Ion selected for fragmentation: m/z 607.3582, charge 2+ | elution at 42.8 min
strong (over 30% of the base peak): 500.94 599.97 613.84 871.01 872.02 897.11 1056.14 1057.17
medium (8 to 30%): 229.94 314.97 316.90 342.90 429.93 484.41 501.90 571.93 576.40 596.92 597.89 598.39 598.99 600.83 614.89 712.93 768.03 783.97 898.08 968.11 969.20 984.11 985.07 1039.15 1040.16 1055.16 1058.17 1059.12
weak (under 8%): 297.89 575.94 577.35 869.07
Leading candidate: [TMT6plex]-LSAVPAEAAR
Reliability: 99%
Lower-ranked matches: none found
Calculated mass: 1212.7029 Da
Share of listed intensity explained: 72%
Cleavages seen: 8 of 9
Source protein: Leucine-rich repeat, immunoglobulin-like domain and transmembrane domain-containing protein 1 (LRIT1, Q9P2V4)
Location: 143-152
Stretches of unproven order: P5-A6
Identified fragments: 314.97 -> a1, 316.90 -> y3, 342.90 -> b1, 429.93 -> b2, 500.94 -> b3, 501.90 -> b3+i, 571.93 -> a4, 596.92 -> y6-NH3, 597.89 -> precursor-H2O²⁺, 599.97 -> b4, 600.83 -> b4+i, 613.84 -> y6, 614.89 -> y6+i, 712.93 -> y7, 768.03 -> b6, 783.97 -> y8, 869.07 -> a7, 871.01 -> y9, 872.02 -> y9+i, 897.11 -> b7, 898.08 -> b7+i, 968.11 -> b8, 969.20 -> b8+i, 1039.15 -> b9, 1040.16 -> b9+i

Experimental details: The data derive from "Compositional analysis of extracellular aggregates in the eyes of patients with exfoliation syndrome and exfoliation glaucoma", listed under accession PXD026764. The sample is from Homo sapiens. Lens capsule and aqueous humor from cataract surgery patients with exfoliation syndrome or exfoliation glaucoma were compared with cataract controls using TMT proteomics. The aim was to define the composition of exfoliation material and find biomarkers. Digestion of the proteins employed trypsin. Which instrument and fragmentation? Orbitrap Fusion and CID. The fragment scans are low resolution (about ±0.5 m/z).